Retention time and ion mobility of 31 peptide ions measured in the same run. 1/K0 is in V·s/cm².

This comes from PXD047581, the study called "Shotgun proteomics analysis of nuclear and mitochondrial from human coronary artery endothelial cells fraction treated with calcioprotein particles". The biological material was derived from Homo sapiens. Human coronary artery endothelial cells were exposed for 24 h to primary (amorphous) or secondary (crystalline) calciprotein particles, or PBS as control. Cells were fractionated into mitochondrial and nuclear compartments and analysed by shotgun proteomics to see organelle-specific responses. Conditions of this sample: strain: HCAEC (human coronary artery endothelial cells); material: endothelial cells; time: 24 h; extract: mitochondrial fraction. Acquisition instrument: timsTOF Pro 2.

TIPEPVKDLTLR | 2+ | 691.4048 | 28.2 min | 0.985
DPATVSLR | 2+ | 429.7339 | 14.3 min | 0.782
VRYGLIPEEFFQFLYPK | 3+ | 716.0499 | 52.1 min | 0.929
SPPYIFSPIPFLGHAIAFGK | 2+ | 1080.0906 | 51.7 min | 1.218
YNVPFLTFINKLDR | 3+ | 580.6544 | 48.5 min | 0.822
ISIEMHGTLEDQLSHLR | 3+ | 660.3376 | 34.5 min | 0.915
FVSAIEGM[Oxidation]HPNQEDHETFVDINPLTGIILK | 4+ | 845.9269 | 47.0 min | 0.902
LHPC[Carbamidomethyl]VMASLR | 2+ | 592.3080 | 17.0 min | 0.900
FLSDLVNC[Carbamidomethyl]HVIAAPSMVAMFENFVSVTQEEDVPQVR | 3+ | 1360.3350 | 53.7 min | 1.257
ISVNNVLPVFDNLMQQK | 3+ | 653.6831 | 50.1 min | 0.908
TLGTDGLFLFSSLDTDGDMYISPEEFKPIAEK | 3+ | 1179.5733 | 51.9 min | 1.188
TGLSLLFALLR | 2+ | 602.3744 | 53.1 min | 0.913
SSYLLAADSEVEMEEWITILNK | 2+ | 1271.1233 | 52.7 min | 1.317
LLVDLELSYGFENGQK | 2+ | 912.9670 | 45.6 min | 1.109
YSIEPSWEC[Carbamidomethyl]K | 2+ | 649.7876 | 35.8 min | 0.929
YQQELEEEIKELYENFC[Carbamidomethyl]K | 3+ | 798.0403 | 48.4 min | 0.988
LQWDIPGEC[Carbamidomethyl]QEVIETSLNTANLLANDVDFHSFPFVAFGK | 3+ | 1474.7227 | 54.3 min | 1.247
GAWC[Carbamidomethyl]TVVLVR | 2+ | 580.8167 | 32.3 min | 0.878
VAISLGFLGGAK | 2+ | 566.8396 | 40.7 min | 0.890
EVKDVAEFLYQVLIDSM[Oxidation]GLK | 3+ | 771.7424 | 53.5 min | 0.920
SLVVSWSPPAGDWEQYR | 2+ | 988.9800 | 42.9 min | 1.132
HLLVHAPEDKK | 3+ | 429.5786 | 7.7 min | 0.745
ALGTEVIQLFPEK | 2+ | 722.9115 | 42.5 min | 0.990
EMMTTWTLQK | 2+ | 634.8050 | 28.1 min | 0.925
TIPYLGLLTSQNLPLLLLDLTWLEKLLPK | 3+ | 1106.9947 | 54.6 min | 1.328
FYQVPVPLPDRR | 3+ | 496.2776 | 31.1 min | 0.808
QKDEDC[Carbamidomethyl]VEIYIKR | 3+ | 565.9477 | 15.4 min | 0.815
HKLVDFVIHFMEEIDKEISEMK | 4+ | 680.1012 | 54.4 min | 0.915
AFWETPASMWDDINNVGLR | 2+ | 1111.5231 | 50.7 min | 1.211
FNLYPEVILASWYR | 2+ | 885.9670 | 52.0 min | 1.096
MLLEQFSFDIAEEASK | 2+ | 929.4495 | 48.6 min | 1.117